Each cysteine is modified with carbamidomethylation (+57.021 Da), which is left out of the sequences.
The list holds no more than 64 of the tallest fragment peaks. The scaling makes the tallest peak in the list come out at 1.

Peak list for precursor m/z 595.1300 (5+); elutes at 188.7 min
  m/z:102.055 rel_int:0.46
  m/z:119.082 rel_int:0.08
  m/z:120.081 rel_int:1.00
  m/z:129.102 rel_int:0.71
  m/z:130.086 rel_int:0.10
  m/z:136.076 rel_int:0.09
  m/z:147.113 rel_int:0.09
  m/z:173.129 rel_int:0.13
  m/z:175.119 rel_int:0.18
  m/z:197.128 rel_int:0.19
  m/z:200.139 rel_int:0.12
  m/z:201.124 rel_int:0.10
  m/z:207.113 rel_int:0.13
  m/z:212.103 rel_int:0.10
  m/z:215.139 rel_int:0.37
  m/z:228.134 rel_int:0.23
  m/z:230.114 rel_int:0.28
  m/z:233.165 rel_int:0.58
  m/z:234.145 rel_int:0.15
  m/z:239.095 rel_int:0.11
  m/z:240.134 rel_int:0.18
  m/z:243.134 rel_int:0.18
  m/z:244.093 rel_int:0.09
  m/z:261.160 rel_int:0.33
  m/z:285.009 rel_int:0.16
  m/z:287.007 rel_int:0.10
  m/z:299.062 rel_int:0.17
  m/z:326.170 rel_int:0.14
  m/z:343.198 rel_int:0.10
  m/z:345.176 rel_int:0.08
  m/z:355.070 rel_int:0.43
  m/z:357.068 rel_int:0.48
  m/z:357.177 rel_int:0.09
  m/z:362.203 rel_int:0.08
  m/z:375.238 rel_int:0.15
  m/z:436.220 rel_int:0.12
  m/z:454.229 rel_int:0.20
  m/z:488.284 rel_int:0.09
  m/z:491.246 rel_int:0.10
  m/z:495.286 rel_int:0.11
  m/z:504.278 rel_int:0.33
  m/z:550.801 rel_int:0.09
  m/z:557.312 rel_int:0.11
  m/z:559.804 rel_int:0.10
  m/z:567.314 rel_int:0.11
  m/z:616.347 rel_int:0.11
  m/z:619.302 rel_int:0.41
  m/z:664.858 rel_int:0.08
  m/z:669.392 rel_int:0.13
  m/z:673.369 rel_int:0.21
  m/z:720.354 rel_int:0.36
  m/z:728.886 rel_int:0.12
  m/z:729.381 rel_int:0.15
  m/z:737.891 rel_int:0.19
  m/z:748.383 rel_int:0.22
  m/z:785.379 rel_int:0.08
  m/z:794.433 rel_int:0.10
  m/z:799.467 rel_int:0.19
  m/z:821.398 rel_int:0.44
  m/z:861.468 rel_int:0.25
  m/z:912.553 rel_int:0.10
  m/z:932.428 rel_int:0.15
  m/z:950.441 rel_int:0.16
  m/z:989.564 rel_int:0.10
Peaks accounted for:
147.11 → y1 +K
234.15 → y2 +S
362.20 → y3 +Q
491.25 → y4 +E
748.38 → y6 +EK
861.47 → y7 +I
989.56 → y8 +K
495.29 → y8(2+)
559.80 → y9(2+) +E
616.35 → y10(2+) +L
673.37 → y11(2+) +N
737.89 → y12(2+) +E
794.43 → y13(2+) +L
243.13 → b2 +EL
129.10 → y1-H2O
130.09 → y1-NH3
345.18 → y3-NH3
550.80 → y9-H2O(2+)
664.86 → y11-NH3(2+)
728.89 → y12-H2O(2+)
729.38 → y12-NH3(2+)
326.17 → b3-H2O
454.23 → b4-H2O
567.31 → b5-H2O
102.06 → a1
215.14 → a2
343.20 → internal LTQ
357.18 → internal LEN
Best match: ELTQIKQ(deam)KVDSLLENLEKIEKEQSK (0.85); or ELTQIKQKVDSLLENLEKIEKEQSK with an M+1 precursor (0.10)
Theoretical neutral mass: 2970.6125 Da | Error: +0.4 ppm | Intensity explained: 37% | Bonds covered: 13 of 24 | Observed mass: 2970.614 Da

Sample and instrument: Species of origin: Homo sapiens. Sample details: material: peripheral blood mononuclear cells; treatment: untreated control; extract: nuclear proteins; method: Q Exactive LC-MS/MS. Fragmentation used: HCD.